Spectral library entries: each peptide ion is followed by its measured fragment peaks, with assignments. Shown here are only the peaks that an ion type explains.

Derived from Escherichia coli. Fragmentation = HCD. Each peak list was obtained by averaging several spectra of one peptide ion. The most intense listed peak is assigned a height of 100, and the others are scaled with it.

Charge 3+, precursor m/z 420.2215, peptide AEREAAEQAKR
101.07  36 immonium Q
102.06  78 immonium E
175.12  100 y1+
243.15  31 y4-NH3++
303.21  44 y2+
374.25  98 y3+
502.31  78 y4+
628.30  88 b6+
757.34  57 b7+
Conf.: very high